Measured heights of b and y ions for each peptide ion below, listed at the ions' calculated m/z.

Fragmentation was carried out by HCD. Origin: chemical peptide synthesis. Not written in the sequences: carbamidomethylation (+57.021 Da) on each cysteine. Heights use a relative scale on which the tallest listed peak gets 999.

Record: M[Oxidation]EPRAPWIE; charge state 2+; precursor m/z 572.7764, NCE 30
148.060   350 y(1), 261.145   320 y(2), 277.085   160 b(2), 301.142   40 b(5)++, 349.668   80 b(6)++, 434.737   10 y(7)++, 442.708   280 b(7)++, 499.250   90 b(8)++, 530.239   30 b(4), 544.277   30 y(4)
601.276   100 b(5), 615.314   10 y(5), 698.329   20 b(6), 868.468   460 y(7), 884.408   999 b(7), 997.492   160 b(8)

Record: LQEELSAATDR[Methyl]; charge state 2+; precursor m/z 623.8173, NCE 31
189.135   130 y(1), 242.150   480 b(2), 304.162   20 y(2), 371.193   120 b(3), 405.209   60 y(3), 476.246   160 y(4), 500.235   90 b(4), 547.283   210 y(5), 567.275   10 y(10)++, 613.319   20 b(5)
634.315   599 y(6), 747.400   350 y(7), 876.442   310 y(8), 1005.485   999 y(9), 1133.543   10 y(10)

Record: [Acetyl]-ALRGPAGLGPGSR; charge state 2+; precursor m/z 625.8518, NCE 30
175.119   330 y(1), 227.139   80 b(2), 383.240   589 b(3), 406.225   100 y(9)++, 416.225   90 y(4), 418.243   30 b(9)++, 434.735   80 y(10)++, 440.262   100 b(4), 473.247   310 y(5), 512.786   120 y(11)++
569.328   80 y(12)++, 586.331   110 y(6), 608.352   290 b(6), 643.352   220 y(7), 665.373   130 b(7), 714.389   80 y(8), 778.457   310 b(8), 811.442   350 y(9), 835.478   539 b(9), 868.464   999 y(10)
989.553   110 b(11), 1076.585   190 b(12)

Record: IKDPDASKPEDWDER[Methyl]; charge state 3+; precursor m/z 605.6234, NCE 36
189.135   110 y(1), 242.186   110 b(2), 318.177   509 y(2), 357.213   170 b(3), 433.204   30 y(3), 480.707   90 y(7)++, 544.754   60 y(8)++, 588.270   20 y(9)++, 619.283   180 y(4), 623.789   60 y(10)++
681.302   60 y(11)++, 727.362   10 b(7), 729.828   330 y(12)++, 734.310   120 y(5), 787.342   80 y(13)++, 851.389   30 y(14)++, 863.353   80 y(6), 960.406   999 y(7), 1088.501   80 y(8), 1175.533   90 y(9)
1246.570   40 y(10), 1361.597   20 y(11)

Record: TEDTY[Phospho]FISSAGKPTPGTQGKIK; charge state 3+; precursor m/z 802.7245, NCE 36
147.113   70 y(1), 231.098   400 b(2), 260.197   90 y(2), 346.124   180 b(3), 388.292   20 y(3), 414.751   90 y(8)++, 445.313   110 y(4), 447.172   60 b(4), 513.801   40 y(10)++, 573.372   50 y(5)
577.848   40 y(11)++, 606.359   30 y(12)++, 641.878   40 y(13)++, 674.420   50 y(6), 685.394   60 y(14)++, 690.202   50 b(5), 728.910   190 y(15)++, 731.441   60 y(7), 785.452   110 y(16)++, 828.494   859 y(8)
837.270   50 b(6), 858.986   100 y(17)++, 929.541   110 y(9), 980.501   50 y(18)++, 1026.594   999 y(10), 1031.024   30 y(19)++, 1088.538   50 y(20)++, 1154.689   50 y(11), 1211.711   120 y(12), 1282.748   70 y(13)
1369.780   50 y(14), 1456.812   100 y(15), 1569.896   20 y(16)